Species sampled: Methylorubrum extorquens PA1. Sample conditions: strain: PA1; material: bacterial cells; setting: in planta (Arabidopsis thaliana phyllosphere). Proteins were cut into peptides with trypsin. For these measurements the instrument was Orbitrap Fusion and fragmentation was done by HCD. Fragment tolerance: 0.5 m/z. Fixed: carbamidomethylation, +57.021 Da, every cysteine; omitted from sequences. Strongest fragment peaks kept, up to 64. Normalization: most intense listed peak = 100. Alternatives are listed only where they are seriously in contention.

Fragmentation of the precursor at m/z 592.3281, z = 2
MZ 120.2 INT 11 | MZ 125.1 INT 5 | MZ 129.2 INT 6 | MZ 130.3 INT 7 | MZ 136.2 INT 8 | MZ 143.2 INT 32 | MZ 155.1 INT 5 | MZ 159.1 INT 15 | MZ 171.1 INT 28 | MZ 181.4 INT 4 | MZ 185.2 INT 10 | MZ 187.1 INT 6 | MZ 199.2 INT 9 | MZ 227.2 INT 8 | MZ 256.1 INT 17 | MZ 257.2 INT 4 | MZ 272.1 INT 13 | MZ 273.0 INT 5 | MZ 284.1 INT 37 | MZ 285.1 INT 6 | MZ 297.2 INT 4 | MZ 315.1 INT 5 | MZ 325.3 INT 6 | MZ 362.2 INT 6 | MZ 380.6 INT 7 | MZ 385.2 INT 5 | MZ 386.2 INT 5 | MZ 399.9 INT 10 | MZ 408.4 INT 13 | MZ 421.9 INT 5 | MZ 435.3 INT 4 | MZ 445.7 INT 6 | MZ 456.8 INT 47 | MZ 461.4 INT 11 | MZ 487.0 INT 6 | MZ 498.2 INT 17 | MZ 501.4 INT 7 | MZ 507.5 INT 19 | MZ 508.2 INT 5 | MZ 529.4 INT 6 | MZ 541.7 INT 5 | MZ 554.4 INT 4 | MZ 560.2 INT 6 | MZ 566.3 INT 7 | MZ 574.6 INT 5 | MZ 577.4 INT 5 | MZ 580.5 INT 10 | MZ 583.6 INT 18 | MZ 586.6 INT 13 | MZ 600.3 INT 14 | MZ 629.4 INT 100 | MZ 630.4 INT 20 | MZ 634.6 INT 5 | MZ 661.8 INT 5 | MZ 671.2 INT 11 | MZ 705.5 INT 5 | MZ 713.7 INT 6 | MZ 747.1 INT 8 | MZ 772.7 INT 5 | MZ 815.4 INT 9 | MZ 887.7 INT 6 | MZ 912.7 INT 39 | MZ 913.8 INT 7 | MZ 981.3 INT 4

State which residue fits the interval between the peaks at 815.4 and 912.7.
gap=97.3; residue=proline (P); residue mass=97.1

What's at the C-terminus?
Lysine, K.

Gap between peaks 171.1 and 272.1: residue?
The spacing comes out at 101.0. That corresponds to threonine (T), residue mass 101.0.

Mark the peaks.
129.2 y1-H2O | 143.2 a2 | 159.1 imm W | 171.1 b2 | 272.1 b3 | 362.2 y4 | 408.4 y8++ | 456.8 y9++ | 461.4 y5 | 507.5 y10++ | 583.6 prec-H2O++ | 629.4 y7 | 630.4 y7 iso1 | 705.5 b7-H2O | 815.4 y8 | 912.7 y9 | 913.8 y9 iso1

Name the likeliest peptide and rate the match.
GITPWPAVGSAK - 99%

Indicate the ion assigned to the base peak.
m/z 629.4 is identified as y7, representing the last 7 residues (PAVGSAK), charge 1+.